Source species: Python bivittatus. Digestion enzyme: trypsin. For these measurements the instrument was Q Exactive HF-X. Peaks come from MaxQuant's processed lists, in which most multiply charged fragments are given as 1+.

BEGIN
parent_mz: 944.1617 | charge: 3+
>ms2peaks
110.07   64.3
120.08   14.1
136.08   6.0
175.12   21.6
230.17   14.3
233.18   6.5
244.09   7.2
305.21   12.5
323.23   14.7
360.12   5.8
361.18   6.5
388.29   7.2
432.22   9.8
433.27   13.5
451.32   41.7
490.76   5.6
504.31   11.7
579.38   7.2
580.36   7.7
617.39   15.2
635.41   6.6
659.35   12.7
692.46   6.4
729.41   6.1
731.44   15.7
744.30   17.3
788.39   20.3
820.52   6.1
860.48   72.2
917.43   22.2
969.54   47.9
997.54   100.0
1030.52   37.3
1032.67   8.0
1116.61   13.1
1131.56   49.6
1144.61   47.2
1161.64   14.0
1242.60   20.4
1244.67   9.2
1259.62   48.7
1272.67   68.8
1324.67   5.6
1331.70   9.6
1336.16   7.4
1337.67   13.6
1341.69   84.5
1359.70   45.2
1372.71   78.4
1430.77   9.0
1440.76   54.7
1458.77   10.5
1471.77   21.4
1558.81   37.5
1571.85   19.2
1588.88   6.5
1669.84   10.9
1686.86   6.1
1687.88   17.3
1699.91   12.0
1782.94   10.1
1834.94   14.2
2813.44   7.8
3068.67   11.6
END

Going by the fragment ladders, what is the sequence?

A precursor at m/z 944.1617 with charge 3+ means a neutral mass of 2829.463 Da.

Stepping through the y ions from the C-terminus, beginning from water plus a proton (19.018):
y1 175.12: +156.10 = R
y? 361.18: +186.06 = possibly W, or A + D, or E + G (order not shown)
y? 432.22: +71.04 = A
y? 659.35: +227.13 = possibly A + R, or L/I + N, or Q + V (order not shown)
y? 788.39: +129.04 = E
y? 917.43: +129.04 = E
y? 1030.52: +113.09 = L/I
y? 1131.56: +101.04 = T
y? 1259.62: +128.06 = Q
y? 1372.71: +113.09 = L/I
y? 1471.77: +99.06 = V
y? 1558.81: +87.04 = S
y? 1686.86: +128.05 = Q
Delta (MH+ - last y): 1143.61 = residues not identified by this step

From a start of one proton (1.007), the b ions read from the N-terminal end:
b1 433.27: +432.26 = Q with the terminal +304.21
b2 504.31: +71.04 = A
b3 617.39: +113.08 = L/I
b4 731.44: +114.05 = N
b5 860.48: +129.04 = E
b6 997.54: +137.06 = H
b7 1144.61: +147.07 = F
b8 1272.67: +128.06 = Q
b9 1359.70: +87.03 = S
b10 1458.77: +99.07 = V
b11 1571.85: +113.08 = L/I
b12 1699.91: +128.06 = Q

From these steps alone: (tmtpro)-QALNEHFQSVLQTLEE(227.13 Da)A(186.06 Da)R. Any L could be I.

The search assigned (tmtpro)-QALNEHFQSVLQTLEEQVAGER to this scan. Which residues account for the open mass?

227.13: QV, 227.127 by calculation
186.06: GE, 186.064 by calculation
The whole peptide comes to 2829.458 Da, against 2829.463 measured.

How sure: 99%
What each peak is: imm H = 110.07; imm F = 120.08; y1 = 175.12; int NE = 244.09; cleaved tag = 305.21; y3 = 361.18; y4 = 432.22; b1 = 433.27; b6-NH3++ = 490.76; b2 = 504.31; b3 = 617.39; y6 = 659.35; b4 = 731.44; y7 = 788.39; b5 = 860.48; y8 = 917.43; a6 = 969.54; b6 = 997.54; y9 = 1030.52; a7 = 1116.61; y10 = 1131.56; b7 = 1144.61; y11-NH3 = 1242.60; a8 = 1244.67; y11 = 1259.62; b8 = 1272.67; a9 = 1331.70; b9-H2O = 1341.69; b9 = 1359.70; y12 = 1372.71; a10 = 1430.77; b10-H2O = 1440.76; b10 = 1458.77; y13 = 1471.77; y14 = 1558.81; b11 = 1571.85; y15-NH3 = 1669.84; y15 = 1686.86; b12 = 1699.91; b13-H2O = 1782.94